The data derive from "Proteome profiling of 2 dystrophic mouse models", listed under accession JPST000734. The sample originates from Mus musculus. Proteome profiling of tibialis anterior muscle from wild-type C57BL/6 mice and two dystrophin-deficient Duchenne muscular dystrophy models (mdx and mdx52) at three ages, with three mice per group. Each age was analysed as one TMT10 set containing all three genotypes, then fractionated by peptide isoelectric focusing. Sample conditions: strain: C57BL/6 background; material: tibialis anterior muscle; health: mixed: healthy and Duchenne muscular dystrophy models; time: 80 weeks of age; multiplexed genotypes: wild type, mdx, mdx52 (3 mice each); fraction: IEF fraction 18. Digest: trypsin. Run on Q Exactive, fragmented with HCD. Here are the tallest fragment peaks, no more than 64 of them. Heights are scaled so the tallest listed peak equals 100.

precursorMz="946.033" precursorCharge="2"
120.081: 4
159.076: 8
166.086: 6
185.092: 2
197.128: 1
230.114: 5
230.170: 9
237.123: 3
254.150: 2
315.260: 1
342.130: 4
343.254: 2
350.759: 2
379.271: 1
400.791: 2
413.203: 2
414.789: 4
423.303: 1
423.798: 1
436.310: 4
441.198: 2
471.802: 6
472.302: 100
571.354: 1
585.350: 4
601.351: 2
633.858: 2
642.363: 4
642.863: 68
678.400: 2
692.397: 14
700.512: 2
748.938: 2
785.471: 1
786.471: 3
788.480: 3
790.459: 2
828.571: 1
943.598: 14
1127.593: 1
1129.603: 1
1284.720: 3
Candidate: (tmt)-LK(tmt)GADPEDVITGAF
Certainty: near certain, 99%
Also possible: none in contention
PTMs: a TMT 6/10/11-plex tag on the N-terminus and a TMT 6/10/11-plex tag on K2 | Molecular formula: C80[13C]8H141N17[15N]2O26 | Monoisotopic mass: 1890.0504 Da | Intensity explained: 52% | Bonds covered: 10 of 13 | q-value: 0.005 | Precursor neutral mass: 1890.051 Da | Peptide ends: one end was not made by the enzyme
Identified fragments: 120.081 imm(F) | 159.076 int TG | 166.086 y1 | 230.114 int TGA | 230.170 intact tag | 237.123 y2 | 315.260 a1 | 342.130 int DPE | 343.254 b1 | 441.198 int PEDV | 585.350 b7^2+ | 601.351 int K(tmt)GAD | 633.858 b8-H2O^2+ | 642.863 b8^2+ | 692.397 b9^2+ | 700.512 b2 | 748.938 b10^2+ | 790.459 b11-H2O^2+ | 828.571 b4 | 943.598 b5 | 1284.720 b8